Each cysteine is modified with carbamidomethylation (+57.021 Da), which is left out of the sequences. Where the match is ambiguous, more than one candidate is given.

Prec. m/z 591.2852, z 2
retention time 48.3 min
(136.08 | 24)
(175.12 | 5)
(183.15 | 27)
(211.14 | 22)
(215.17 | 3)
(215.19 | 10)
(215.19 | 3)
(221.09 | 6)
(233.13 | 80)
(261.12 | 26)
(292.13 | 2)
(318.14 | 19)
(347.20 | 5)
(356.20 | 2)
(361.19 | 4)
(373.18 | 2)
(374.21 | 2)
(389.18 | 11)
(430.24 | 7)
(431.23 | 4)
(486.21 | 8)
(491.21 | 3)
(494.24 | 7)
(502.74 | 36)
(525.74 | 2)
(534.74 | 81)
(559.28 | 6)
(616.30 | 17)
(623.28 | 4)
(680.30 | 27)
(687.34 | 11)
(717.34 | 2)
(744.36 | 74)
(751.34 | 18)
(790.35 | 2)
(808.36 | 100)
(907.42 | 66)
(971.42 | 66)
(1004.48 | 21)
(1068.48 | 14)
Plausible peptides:
#1 IPYGAGEM[+15.9949]ATR (99%)
PTMs: oxidation on M8 | Chemical formula: C50H80N14O17S | Measured neutral mass: 1180.556 Da | Stretches of unproven order: A9-T10
Fragment assignments:
- y8, 808.36
- y10 2+, 534.74
- int PY-CO, 233.13
- y8-CH4SO, 744.36
- y9-CH4SO, 907.42
- y9, 971.42
- y10-CH4SO 2+, 502.74
- a2, 183.15
- y6, 680.30
- int PY, 261.12
- imm. Y, 136.08
- b2, 211.14
- y10-CH4SO, 1004.48
- int PYG, 318.14
- y7, 751.34
- y6-CH4SO, 616.30
- y10, 1068.48
- int PYGA, 389.18
- y7-CH4SO, 687.34
- y9 2+, 486.21
- y4, 494.24
- y4-CH4SO, 430.24
- b6, 559.28
- int YG, 221.09
- y3, 347.20
- y1, 175.12
- y5, 623.28
- b4, 431.23
- y10-H2O 2+, 525.74
- b3, 374.21
- int YGA, 292.13
- y8-H2O, 790.35
- b3-H2O, 356.20

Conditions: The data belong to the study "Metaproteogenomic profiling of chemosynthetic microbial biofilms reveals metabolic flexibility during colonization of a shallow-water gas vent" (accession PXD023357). Sample conditions: organism: microbial mat metagenome (Epsilon- and Gammaproteobacteria); material: filamentous microbial biofilm; setting: shallow-water marine gas vent, about 3 m depth; extract: total protein, Laemmli buffer and urea, in-gel trypsin digest; method: label-free nanoLC-MS/MS, C18, Q Exactive HF, data-dependent acquisition. Proteins were subjected to digestion with trypsin.